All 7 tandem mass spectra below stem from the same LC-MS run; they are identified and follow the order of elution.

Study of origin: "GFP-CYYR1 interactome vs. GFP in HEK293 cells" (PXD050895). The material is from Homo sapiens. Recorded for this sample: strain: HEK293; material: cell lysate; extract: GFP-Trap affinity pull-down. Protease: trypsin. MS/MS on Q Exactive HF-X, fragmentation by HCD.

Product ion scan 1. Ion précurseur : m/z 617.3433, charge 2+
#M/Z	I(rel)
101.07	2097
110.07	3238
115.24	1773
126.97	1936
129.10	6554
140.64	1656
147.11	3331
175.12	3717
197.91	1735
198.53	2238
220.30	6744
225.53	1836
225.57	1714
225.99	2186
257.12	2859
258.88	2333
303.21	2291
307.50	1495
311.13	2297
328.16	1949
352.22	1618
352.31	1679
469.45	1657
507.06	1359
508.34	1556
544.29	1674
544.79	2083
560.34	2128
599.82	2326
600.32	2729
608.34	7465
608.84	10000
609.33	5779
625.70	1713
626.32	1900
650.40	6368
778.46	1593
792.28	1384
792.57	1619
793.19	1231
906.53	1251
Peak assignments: 101.07 -> a(1) | 110.07 -> immonium H | 129.10 -> y(1)-18 | 147.11 -> y(1) | 257.12 -> b(3) | 303.21 -> y(2) | 311.13 -> b(4)-17 | 328.16 -> b(4) | 544.29 -> b(10)^2+ | 544.79 -> y(10)-17^2+ | 608.34 -> precursor-18^2+ | 608.84 -> precursor-17^2+ | 650.40 -> y(5) | 778.46 -> y(6) | 906.53 -> y(7)
What it could be:
* QGAAQQPHLRK, 99%
Monoisotopic mass: 1232.6738 Da

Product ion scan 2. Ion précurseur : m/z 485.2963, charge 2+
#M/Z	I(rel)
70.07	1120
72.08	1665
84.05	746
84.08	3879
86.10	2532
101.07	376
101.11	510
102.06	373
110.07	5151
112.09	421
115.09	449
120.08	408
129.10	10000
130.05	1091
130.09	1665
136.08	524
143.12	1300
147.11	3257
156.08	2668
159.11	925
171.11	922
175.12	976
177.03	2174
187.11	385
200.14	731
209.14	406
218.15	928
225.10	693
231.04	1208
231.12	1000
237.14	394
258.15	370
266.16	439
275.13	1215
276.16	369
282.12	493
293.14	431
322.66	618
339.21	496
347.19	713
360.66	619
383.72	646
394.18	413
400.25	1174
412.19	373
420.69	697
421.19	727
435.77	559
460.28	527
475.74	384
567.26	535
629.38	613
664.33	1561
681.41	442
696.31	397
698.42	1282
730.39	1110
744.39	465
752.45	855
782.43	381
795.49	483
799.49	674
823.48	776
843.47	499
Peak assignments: 70.07 -> immonium P | 72.08 -> immonium V | 84.08 -> immonium K-17 | 86.10 -> immonium L/I | 101.11 -> immonium K | 112.09 -> immonium R-17 | 129.10 -> y(1)-18 | 130.09 -> y(1)-17 | 143.12 -> a(2) | 147.11 -> y(1) | 171.11 -> b(2) | 200.14 -> y(2)-18 | 218.15 -> y(2) | 258.15 -> SGL internal | 400.25 -> y(8)^2+ | 435.77 -> y(9)^2+ | 681.41 -> b(7) | 752.45 -> b(8) | 795.49 -> a(9) | 799.49 -> y(8) | 823.48 -> b(9)
What it could be:
* VAPRSGLAAK, 98%
Monoisotopic mass: 968.5767 Da

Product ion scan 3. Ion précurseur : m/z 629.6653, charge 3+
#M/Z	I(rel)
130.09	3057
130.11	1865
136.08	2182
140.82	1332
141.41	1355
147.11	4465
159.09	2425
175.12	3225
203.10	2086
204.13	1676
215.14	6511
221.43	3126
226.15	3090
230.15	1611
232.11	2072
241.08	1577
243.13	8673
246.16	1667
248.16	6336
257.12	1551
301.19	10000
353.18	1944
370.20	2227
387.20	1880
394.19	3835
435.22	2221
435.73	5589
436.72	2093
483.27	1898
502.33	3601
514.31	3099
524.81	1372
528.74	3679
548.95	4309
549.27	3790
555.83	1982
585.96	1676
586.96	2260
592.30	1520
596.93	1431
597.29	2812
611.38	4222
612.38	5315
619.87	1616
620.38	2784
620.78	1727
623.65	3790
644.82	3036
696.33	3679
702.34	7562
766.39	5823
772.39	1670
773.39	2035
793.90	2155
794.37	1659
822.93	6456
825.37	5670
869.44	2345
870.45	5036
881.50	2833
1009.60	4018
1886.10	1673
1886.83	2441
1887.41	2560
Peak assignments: 130.09 -> y(1)-17 | 147.11 -> y(1) | 204.13 -> y(2) | 215.14 -> a(2) | 243.13 -> b(2) | 301.19 -> y(3) | 548.95 -> y(15)^3+ | 623.65 -> precursor-18^3+ | 644.82 -> y(12)^2+ | 702.34 -> y(13)^2+ | 766.39 -> y(14)^2+ | 793.90 -> b(14)^2+ | 822.93 -> y(15)^2+
What it could be:
* LELKDTSRSDESPKPGK, 90%
Monoisotopic mass: 1885.9745 Da

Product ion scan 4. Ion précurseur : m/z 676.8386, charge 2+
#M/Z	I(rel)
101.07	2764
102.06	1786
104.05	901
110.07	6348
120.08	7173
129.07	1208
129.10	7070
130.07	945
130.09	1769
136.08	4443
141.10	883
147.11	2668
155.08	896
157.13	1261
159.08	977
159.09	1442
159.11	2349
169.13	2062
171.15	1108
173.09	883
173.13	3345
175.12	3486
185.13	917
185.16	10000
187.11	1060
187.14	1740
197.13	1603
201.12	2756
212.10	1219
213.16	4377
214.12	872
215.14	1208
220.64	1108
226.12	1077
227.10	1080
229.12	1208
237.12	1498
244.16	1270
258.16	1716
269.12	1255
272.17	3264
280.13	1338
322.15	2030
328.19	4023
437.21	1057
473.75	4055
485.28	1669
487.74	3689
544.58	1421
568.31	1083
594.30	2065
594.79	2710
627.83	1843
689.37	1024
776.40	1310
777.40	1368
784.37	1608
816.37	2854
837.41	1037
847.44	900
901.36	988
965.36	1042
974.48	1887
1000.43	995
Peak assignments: 101.07 -> immonium Q | 110.07 -> immonium H | 120.08 -> immonium F | 197.13 -> a(2) | 280.13 -> y(2) | 487.74 -> b(8)^2+ | 594.30 -> b(10)^2+ | 837.41 -> b(7) | 974.48 -> b(8)
What it could be:
* (-17.03)-QINDIRNHVNF, 90%
Monoisotopic mass: 1351.6633 Da

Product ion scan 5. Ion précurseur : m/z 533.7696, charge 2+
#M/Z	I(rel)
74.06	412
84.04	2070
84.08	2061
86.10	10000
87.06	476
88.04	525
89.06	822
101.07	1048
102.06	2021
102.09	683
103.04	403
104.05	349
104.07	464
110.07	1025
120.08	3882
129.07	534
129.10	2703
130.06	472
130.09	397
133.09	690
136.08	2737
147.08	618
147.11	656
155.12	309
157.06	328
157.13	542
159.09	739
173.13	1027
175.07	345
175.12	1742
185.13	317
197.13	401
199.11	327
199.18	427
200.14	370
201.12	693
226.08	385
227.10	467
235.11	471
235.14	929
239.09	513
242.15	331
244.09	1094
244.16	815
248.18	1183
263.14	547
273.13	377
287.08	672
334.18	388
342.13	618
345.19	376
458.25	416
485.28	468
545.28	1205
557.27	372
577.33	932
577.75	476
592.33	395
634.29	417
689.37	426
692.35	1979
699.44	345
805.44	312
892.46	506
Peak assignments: 86.10 -> immonium L/I | 120.08 -> immonium F | 147.08 -> a(2) | 157.06 -> b(2)-18 | 159.09 -> immonium W | 175.07 -> b(2) | 175.12 -> y(1) | 244.09 -> b(3)-18 | 458.25 -> y(3) | 545.28 -> y(4) | 692.35 -> y(5) | 805.44 -> y(6) | 892.46 -> y(7)
What it could be:
* SSSLFSPWR, 99%
Monoisotopic mass: 1065.5243 Da

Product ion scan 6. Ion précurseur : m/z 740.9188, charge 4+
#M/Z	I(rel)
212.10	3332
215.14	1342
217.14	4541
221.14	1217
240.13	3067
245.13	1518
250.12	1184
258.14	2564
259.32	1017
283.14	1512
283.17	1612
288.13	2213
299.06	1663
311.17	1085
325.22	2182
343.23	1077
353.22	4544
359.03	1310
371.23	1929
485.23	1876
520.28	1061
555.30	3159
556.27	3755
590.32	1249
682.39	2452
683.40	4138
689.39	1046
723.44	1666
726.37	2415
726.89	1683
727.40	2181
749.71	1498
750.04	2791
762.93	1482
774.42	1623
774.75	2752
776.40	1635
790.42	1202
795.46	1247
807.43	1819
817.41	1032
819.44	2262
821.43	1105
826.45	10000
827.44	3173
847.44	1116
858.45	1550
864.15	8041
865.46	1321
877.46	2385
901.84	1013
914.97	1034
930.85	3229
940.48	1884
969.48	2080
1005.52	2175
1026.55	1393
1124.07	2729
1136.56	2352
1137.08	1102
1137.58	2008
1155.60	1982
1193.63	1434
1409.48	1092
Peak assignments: 240.13 -> b(3)-18 | 258.14 -> b(3) | 343.23 -> a(4) | 353.22 -> b(4)-18 | 371.23 -> b(4) | 485.23 -> QQID internal | 555.30 -> y(5) | 683.40 -> y(6) | 774.42 -> y(20)^3+ | 774.75 -> y(20)^3+ isotope | 795.46 -> b(15)-18^2+ | 807.43 -> y(21)^3+ | 826.45 -> y(22)^3+ | 864.15 -> y(23)^3+ | 901.84 -> y(24)^3+ | 930.85 -> y(25)^3+ | 1026.55 -> y(9) | 1137.58 -> y(10)-18 | 1155.60 -> y(10)
What it could be:
* GLSIIGVQQIDRVVEVVEETIKGHSVR, 90%
Monoisotopic mass: 2959.6455 Da
Likely co-fragmented peptide: ASFITPVPGGVGPMTVAMLMQSTVESAKR/4 at m/z 741.39, with 520.28 -> b(5) | 590.32 -> y(5) | 689.39 -> y(6) | 877.46 -> y(8) | 1005.52 -> y(9) | 1136.56 -> y(10)

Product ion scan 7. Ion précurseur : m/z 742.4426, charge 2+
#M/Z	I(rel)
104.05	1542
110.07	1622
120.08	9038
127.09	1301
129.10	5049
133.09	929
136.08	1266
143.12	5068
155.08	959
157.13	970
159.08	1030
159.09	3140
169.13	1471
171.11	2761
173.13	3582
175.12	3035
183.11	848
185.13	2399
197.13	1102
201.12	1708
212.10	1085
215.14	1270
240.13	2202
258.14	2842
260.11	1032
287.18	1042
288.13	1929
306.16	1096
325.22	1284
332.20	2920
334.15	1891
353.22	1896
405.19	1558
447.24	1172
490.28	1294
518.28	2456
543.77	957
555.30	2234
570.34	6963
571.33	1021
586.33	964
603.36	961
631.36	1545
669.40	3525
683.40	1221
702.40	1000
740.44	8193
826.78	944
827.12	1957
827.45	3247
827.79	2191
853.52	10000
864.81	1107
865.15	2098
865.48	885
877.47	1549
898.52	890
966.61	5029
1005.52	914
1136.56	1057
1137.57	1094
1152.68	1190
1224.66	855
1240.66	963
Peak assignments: 120.08 -> immonium F | 143.12 -> AV-28 internal | 157.13 -> a(2) | 159.09 -> immonium W | 169.13 -> VP-28 internal | 171.11 -> AV internal | 175.12 -> y(1) | 185.13 -> b(2) | 197.13 -> VP internal | 332.20 -> b(3) | 334.15 -> FW internal | 405.19 -> AFW internal | 447.24 -> FWL internal | 490.28 -> a(4) | 518.28 -> b(4) | 570.34 -> y(6) | 631.36 -> b(5) | 669.40 -> y(7) | 740.44 -> y(8) | 853.52 -> y(9) | 966.61 -> y(10) | 1152.68 -> y(11)
What it could be:
* LAFWLLAVPAVGAR, 99%
Monoisotopic mass: 1482.8711 Da